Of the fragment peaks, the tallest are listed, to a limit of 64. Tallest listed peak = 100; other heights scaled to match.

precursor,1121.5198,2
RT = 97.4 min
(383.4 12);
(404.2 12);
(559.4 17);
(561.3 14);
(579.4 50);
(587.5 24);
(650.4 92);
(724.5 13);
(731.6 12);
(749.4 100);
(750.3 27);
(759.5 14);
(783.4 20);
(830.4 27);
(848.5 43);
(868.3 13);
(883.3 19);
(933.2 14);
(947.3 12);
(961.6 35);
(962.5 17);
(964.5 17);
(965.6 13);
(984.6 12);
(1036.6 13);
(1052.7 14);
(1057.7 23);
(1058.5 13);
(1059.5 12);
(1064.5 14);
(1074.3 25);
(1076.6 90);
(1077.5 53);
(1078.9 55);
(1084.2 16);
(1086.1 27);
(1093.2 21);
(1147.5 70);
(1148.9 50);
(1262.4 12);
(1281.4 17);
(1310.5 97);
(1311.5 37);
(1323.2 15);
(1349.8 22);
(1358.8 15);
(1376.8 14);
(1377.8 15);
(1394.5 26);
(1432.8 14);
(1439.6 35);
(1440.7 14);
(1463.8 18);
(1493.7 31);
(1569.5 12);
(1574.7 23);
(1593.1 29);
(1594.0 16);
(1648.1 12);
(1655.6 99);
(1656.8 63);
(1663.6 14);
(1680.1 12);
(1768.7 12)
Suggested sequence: GSDVDISEEYADLVVASEESK
Certainty: 99%
Modified residues: none; Chemical formula: C94H148N22O41; Precursor mass error: +3.5 ppm; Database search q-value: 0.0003; Neutral mass: 2241.025 Da; Order not fixed by the main ion series: S2-D5, S7-E8, S17-K21
Annotated peaks: 749.4 y7, 1655.6 y15, 1310.5 y12, 650.4 y6, 1076.6 y10, 1147.5 y11, 1656.8 y15 isotope, 1077.5 y10 isotope, 579.4 y5, 848.5 y8, 1311.5 y12 isotope, 961.6 y9, 1439.6 y13, 1493.7 b14, 750.3 y7 isotope, 830.4 y8-H2O, 1394.5 b13, 587.5 b6, 1574.7 b15-H2O, 1093.2 y20 2+, 962.5 y9 isotope, 559.4 a6, 1281.4 b12, 1440.7 y13 isotope, 561.3 y5-H2O, 1663.6 b16, 1768.7 y16

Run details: The study covers Triticum aestivum and [Pennisetum] glaucum subsp. monodii. Comparative physiological and proteomic study of drought stress responses in drought-tolerant and susceptible genotypes of pearl millet (843-22B, ICTP8203) and wheat (White Fife, TRI 5630). Roots, leaves and seeds were collected from well-watered control and drought-stressed plants with four biological replicates per condition to define stay-green and senescence proteome signatures. enzyme=trypsin. Fragment spectra were generated by CID and measured on LTQ Orbitrap Elite. Fragment m/z values are accurate only to about 0.5.